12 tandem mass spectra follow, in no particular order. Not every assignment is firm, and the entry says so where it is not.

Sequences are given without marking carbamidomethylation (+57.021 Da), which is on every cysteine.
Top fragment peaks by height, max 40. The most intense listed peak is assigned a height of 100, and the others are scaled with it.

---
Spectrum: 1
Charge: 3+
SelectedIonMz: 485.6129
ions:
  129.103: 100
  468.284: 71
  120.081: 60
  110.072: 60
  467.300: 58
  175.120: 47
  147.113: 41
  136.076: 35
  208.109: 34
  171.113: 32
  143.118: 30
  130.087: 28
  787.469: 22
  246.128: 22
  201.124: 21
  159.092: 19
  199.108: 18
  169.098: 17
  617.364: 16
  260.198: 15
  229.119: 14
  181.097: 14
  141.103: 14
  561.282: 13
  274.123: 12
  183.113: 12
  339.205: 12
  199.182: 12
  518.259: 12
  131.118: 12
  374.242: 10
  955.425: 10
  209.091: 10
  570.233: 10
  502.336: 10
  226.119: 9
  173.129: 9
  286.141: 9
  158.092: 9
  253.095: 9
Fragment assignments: [(129.103, "y1-H2O"), (130.087, "y1-NH3"), (147.113, "y1"), (171.113, "a2"), (181.097, "b2-H2O"), (199.108, "b2"), (374.242, "y4"), (502.336, "y5"), (617.364, "y6"), (787.469, "y8")]
Best match: TPAVEGLGLDKAGVK
ID confidence: good, 90%
Elemental formula: C64H111N17O21
Matched intensity: 30%
Taxon: Neurospora crassa
Residues whose order the peaks leave open: T1-P2, A3-L7, G8-L9, A12-V14

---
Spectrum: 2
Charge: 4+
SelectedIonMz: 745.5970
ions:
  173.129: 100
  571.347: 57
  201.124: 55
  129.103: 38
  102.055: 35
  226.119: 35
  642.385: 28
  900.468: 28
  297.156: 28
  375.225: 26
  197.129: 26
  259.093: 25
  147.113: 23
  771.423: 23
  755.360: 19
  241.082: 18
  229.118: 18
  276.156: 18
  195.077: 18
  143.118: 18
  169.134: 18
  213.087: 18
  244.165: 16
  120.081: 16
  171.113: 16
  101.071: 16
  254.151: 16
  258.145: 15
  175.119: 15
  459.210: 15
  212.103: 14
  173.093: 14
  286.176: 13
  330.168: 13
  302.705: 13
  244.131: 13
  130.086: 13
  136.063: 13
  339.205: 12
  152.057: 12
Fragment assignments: [(101.071, "immonium Q"), (102.055, "immonium E"), (129.103, "y1-H2O"), (130.086, "y1-NH3"), (143.118, "int AV-CO"), (147.113, "y1"), (169.134, "int PV-CO"), (171.113, "int AV"), (173.093, "int TA"), (173.129, "a2"), (197.129, "int PV"), (201.124, "b2"), (226.119, "int PQ"), (229.118, "int VE"), (241.082, "int EE-H2O"), (244.131, "int TAA"), (258.145, "y2-H2O"), (259.093, "int EE"), (276.156, "y2"), (286.176, "y5²⁺"), (297.156, "int PQA"), (330.168, "b3"), (375.225, "y3"), (459.210, "b4"), (571.347, "y5"), (642.385, "y6"), (755.360, "b7"), (771.423, "y7"), (900.468, "y8")]
Best match: TVEEPQALEETAAVETS(+79.97)DVEEAPVVEK
ID confidence: speculative, 35%
Alternative assignments: TVEEPQALEET(+79.97)AAVETSDVEEAPVVEK [speculative, 30%]; TVEEPQALEETAAVET(+79.97)SDVEEAPVVEK [speculative, 25%]
Localization is not certain.
Taxon: Neurospora crassa

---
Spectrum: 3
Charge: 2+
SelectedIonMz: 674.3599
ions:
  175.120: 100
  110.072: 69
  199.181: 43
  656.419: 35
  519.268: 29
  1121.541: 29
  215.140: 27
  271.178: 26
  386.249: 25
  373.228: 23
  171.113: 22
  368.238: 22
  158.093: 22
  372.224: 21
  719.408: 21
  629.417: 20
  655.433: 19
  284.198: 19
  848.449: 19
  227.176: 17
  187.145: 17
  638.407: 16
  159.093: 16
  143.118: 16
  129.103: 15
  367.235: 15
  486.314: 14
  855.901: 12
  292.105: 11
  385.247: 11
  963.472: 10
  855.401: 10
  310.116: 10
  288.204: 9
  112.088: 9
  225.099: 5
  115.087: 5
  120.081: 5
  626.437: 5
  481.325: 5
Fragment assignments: [(112.088, "immonium R-NH3"), (143.118, "int LG-CO"), (158.093, "y1-NH3"), (171.113, "int LG"), (175.120, "y1"), (199.181, "a2"), (227.176, "b2"), (271.178, "y2-NH3"), (284.198, "b3"), (288.204, "y2"), (367.235, "b4-H2O"), (385.247, "b4"), (719.408, "y7"), (848.449, "y8"), (963.472, "y9"), (1121.541, "y11")]
Best match: ILGTDEGSSSILR
ID confidence: firm, 99%
Elemental formula: C56H98N16O22
Matched intensity: 47%
Taxon: Neurospora crassa
Residues whose order the peaks leave open: G7-I11

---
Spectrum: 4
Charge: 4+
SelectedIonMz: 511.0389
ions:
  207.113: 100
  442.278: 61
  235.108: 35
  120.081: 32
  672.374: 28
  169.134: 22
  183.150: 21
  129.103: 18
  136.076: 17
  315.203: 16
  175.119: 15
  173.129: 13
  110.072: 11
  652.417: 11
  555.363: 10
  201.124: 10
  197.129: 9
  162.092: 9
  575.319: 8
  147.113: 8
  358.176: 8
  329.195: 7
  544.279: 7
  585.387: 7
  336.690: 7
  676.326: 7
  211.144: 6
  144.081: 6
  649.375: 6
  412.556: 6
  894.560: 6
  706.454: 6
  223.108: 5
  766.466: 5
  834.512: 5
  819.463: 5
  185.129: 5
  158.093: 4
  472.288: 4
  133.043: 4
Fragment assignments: [(110.072, "immonium H"), (120.081, "immonium F"), (158.093, "y1-NH3"), (169.134, "int PV-CO"), (175.119, "y1"), (183.150, "int PI-CO"), (197.129, "int PV"), (207.113, "a2"), (211.144, "int PI"), (235.108, "b2"), (442.278, "y4"), (555.363, "y5"), (652.417, "y6"), (766.466, "y7"), (894.560, "y8")]
Best match: SFPVETHVHIKNPIPLGR
ID confidence: good, 90%
Elemental formula: C94H149N27O24
Matched intensity: 61%
Taxon: Neurospora crassa
Residues whose order the peaks leave open: S1-F2, P3-I10, P15-G17

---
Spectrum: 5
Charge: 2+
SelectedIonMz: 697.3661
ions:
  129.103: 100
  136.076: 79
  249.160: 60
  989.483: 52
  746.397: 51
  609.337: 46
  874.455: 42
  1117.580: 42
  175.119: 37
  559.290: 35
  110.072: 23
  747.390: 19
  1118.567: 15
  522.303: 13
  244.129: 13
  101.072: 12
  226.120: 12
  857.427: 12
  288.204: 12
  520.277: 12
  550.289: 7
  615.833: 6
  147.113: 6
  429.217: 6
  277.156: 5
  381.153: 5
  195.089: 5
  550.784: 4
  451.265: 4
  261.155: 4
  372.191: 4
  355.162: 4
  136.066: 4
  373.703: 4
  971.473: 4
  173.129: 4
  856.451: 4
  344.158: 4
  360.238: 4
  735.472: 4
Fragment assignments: [(101.072, "immonium Q"), (110.072, "immonium H"), (136.076, "immonium Y"), (175.119, "y1"), (244.129, "int KD"), (249.160, "a2"), (277.156, "b2"), (288.204, "y2"), (372.191, "int KDQ"), (373.703, "y6²⁺"), (381.153, "int DQH"), (429.217, "y7-NH3²⁺"), (451.265, "y3"), (520.277, "b4"), (522.303, "y4"), (550.289, "y9-H2O²⁺"), (550.784, "y9-NH3²⁺"), (559.290, "y9²⁺"), (609.337, "y5"), (615.833, "y10²⁺"), (746.397, "y6"), (856.451, "y7-H2O"), (857.427, "y7-NH3"), (874.455, "y7"), (971.473, "y8-H2O"), (989.483, "y8"), (1117.580, "y9")]
Best match: YIKDQHSAYLR
ID confidence: firm, 99%
Elemental formula: C63H96N18O18
Matched intensity: 76%
Taxon: Neurospora crassa
Residues whose order the peaks leave open: none

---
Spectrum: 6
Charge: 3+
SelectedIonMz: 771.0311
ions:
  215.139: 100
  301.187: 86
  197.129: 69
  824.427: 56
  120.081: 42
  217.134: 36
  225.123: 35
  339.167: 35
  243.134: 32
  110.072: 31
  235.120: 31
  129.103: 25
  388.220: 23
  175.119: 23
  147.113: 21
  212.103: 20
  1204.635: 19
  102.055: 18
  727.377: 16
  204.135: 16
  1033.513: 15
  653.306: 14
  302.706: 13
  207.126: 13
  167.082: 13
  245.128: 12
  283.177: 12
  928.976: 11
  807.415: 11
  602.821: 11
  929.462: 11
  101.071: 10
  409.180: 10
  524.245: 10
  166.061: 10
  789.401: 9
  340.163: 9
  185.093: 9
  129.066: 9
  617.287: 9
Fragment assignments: [(101.071, "immonium Q"), (102.055, "a1"), (110.072, "immonium H"), (120.081, "immonium F"), (129.103, "y1-H2O"), (147.113, "y1"), (167.082, "int SP-H2O"), (185.093, "int SP"), (204.135, "y2"), (207.126, "int PH-CO"), (212.103, "int NP"), (215.139, "a2"), (217.134, "int PF-CO"), (225.123, "b2-H2O"), (235.120, "int PH"), (243.134, "b2"), (245.128, "int PF"), (283.177, "y3-H2O"), (301.187, "y3"), (339.167, "b3-H2O"), (340.163, "int PNQ"), (388.220, "y4"), (524.245, "int PPNQS"), (602.821, "y12-H3PO4²⁺"), (653.306, "int PFSSPH"), (727.377, "y7"), (824.427, "y8"), (928.976, "y18-H3PO4²⁺"), (1204.635, "y12-H3PO4")]
Best match: ELNPFSSPHPTLS(+79.97)PPNQSPGK
ID confidence: fair, 80%
Alternative assignments: ELNPFSSPHPT(+79.97)LSPPNQSPGK [speculative, 5%]
Localization is not certain.
Taxon: Neurospora crassa

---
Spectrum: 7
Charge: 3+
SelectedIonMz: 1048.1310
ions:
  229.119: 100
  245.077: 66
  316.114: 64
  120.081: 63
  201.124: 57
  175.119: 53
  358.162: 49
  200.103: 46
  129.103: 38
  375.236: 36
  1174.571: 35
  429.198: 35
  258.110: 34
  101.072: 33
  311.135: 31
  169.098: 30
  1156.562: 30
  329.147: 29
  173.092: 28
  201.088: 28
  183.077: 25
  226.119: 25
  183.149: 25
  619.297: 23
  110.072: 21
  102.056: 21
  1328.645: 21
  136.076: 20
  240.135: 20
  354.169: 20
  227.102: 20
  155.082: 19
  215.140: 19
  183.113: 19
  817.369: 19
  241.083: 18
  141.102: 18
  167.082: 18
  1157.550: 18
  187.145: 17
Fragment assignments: [(101.072, "immonium Q"), (102.056, "immonium E"), (175.119, "y1"), (201.124, "a2"), (229.119, "b2"), (311.135, "int EAQ-H2O"), (316.114, "int DEA"), (329.147, "int EAQ"), (358.162, "b3"), (375.236, "y3"), (429.198, "b4"), (817.369, "y7-H2O"), (1156.562, "y10-H2O"), (1157.550, "y10-NH3"), (1174.571, "y10"), (1328.645, "y12-H3PO4")]
Best match: LDEAQELADEAESLAMAT(+79.97)PNKSEEDLSR
ID confidence: tentative, 50%
Alternative assignments: LDEAQELADEAESLAMATPNKS(+79.97)EEDLSR [tentative, 40%]
Localization is not certain.
Taxon: Neurospora crassa

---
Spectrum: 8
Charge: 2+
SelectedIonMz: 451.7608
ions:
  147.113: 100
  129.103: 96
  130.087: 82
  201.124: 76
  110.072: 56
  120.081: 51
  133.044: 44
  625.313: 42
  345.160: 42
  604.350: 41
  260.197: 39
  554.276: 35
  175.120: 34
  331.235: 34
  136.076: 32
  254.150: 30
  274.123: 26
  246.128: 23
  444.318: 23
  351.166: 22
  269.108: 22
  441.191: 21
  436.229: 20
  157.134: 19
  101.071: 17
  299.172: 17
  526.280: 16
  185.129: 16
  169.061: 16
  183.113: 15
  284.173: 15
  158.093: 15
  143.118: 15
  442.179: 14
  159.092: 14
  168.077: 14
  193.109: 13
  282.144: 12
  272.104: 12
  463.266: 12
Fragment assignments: [(101.071, "a1"), (129.103, "y1-H2O"), (130.087, "y1-NH3"), (133.044, "immonium C(cam)"), (147.113, "y1"), (157.134, "int LA-CO"), (158.093, "a2"), (168.077, "b2-H2O"), (169.061, "b2-NH3"), (185.129, "int LA"), (246.128, "int IC-CO"), (260.197, "y2"), (274.123, "int IC"), (282.144, "b3-NH3"), (299.172, "b3"), (331.235, "y3"), (345.160, "int CLA"), (441.191, "b4-H2O"), (442.179, "b4-NH3"), (444.318, "y4"), (554.276, "b5-H2O"), (604.350, "y5"), (625.313, "b6-H2O")]
Best match: QGICLALK
ID confidence: firm, 99%
Elemental formula: C39H71N11O11S
Matched intensity: 63%
Taxon: Neurospora crassa
Residues whose order the peaks leave open: Q1-I3

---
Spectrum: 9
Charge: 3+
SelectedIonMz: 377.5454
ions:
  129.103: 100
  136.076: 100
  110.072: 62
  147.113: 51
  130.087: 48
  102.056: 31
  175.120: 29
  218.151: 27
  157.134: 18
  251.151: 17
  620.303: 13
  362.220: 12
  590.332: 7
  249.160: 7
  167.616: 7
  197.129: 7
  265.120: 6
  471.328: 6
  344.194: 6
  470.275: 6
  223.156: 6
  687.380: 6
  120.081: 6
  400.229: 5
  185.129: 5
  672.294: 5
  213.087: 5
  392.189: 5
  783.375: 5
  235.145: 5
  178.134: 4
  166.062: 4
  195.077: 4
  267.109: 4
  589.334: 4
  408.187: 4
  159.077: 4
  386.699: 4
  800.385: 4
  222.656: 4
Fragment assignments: [(102.056, "immonium E"), (110.072, "immonium H"), (129.103, "y1-H2O"), (130.087, "y1-NH3"), (136.076, "immonium Y"), (147.113, "y1"), (157.134, "int LA-CO"), (185.129, "int LA"), (218.151, "y2"), (223.156, "int LH-CO"), (251.151, "int LH"), (267.109, "int HE"), (362.220, "b3-NH3"), (392.189, "b6-NH3²⁺"), (620.303, "b5-NH3"), (783.375, "b6-NH3"), (800.385, "b6")]
Best match: KLHEEYLAK
ID confidence: good, 90%
Elemental formula: C52H83N13O15
Matched intensity: 77%
Taxon: Neurospora crassa
Residues whose order the peaks leave open: K1-Y6

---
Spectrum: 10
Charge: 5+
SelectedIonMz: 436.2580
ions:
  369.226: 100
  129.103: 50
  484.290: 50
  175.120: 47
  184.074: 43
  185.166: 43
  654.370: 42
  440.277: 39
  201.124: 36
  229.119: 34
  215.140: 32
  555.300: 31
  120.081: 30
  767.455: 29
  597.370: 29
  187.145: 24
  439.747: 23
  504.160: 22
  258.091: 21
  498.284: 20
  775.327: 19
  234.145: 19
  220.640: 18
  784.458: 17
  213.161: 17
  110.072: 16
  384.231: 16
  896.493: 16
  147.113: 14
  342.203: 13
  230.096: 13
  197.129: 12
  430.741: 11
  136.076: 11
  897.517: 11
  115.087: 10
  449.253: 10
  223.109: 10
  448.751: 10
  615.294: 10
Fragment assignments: [(110.072, "immonium H"), (175.120, "y1"), (185.166, "a2"), (213.161, "b2"), (220.640, "y3²⁺"), (342.203, "int IVE"), (384.231, "y6²⁺"), (439.747, "y7-H2O²⁺"), (440.277, "y3"), (448.751, "y7²⁺"), (449.253, "y7²⁺ 13C"), (498.284, "y8²⁺"), (555.300, "y4"), (654.370, "y5"), (767.455, "y6"), (784.458, "b8"), (896.493, "y7")]
Best match: VLKLEGGSLATIVEIVDHKR
ID confidence: good, 90%
Elemental formula: C97H169N27O29
Matched intensity: 40%
Taxon: Neurospora crassa
Residues whose order the peaks leave open: V1-L2, K3-S8, L9-I12, H18-K19

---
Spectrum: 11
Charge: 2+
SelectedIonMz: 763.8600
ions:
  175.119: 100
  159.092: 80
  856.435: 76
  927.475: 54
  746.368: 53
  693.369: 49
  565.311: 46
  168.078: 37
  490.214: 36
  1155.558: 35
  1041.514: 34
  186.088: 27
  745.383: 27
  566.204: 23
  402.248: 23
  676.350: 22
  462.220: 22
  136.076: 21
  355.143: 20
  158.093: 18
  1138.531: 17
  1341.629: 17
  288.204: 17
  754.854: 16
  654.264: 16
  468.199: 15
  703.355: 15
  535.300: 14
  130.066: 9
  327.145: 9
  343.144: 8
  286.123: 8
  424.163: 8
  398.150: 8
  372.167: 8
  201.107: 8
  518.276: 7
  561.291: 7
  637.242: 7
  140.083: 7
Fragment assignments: [(136.076, "immonium Y"), (158.093, "a2"), (159.092, "immonium W"), (168.078, "b2-H2O"), (175.119, "y1"), (186.088, "b2"), (288.204, "y2"), (355.143, "b3-NH3"), (372.167, "b3"), (402.248, "y3"), (468.199, "b4-H2O"), (565.311, "y4"), (654.264, "b6-NH3"), (676.350, "y5-NH3"), (693.369, "y5"), (754.854, "p-H2O²⁺"), (856.435, "y6"), (927.475, "y7"), (1041.514, "y8"), (1138.531, "y9-NH3"), (1155.558, "y9"), (1341.629, "y10")]
Best match: QGWNNAYQYNLR
ID confidence: firm, 99%
Elemental formula: C68H95N21O20
Matched intensity: 73%
Taxon: Neurospora crassa
Residues whose order the peaks leave open: Q1-G2

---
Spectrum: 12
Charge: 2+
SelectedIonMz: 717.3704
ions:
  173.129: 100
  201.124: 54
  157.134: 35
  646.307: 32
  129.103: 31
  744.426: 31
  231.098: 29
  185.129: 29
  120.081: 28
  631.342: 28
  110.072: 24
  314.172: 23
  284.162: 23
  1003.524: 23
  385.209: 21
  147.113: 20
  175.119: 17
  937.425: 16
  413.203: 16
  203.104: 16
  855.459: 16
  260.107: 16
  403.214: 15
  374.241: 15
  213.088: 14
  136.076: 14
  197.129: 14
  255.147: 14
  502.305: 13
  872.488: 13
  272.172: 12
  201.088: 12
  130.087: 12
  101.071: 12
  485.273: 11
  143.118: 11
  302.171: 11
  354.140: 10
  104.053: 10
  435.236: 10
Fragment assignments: [(101.071, "immonium Q"), (104.053, "immonium M"), (129.103, "y1-H2O"), (130.087, "y1-NH3"), (147.113, "y1"), (173.129, "a2"), (201.124, "b2"), (203.104, "int TE-CO"), (213.088, "int TE-H2O"), (231.098, "int TE"), (260.107, "int MQ"), (284.162, "b3-H2O"), (302.171, "b3"), (374.241, "y3"), (413.203, "b4-H2O"), (485.273, "y4-NH3"), (502.305, "y4"), (631.342, "y5"), (744.426, "y6"), (855.459, "y7-NH3"), (872.488, "y7"), (1003.524, "y8")]
Best match: SLTEMQIEQNLK
ID confidence: firm, 99%
Elemental formula: C60H104N16O22S
Matched intensity: 60%
Taxon: Neurospora crassa
Residues whose order the peaks leave open: S1-L2, N10-L11

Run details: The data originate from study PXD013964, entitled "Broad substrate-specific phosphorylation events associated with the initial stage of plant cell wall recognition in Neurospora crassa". The sample material stems from Neurospora crassa. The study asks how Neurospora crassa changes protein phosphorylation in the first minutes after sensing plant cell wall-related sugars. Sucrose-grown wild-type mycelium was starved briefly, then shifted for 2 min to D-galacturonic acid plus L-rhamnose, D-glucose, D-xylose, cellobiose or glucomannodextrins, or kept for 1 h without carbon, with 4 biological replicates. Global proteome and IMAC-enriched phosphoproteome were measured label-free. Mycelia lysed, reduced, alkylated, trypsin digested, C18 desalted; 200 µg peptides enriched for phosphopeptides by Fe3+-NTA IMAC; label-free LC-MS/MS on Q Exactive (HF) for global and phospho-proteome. Proteins were digested with trypsin.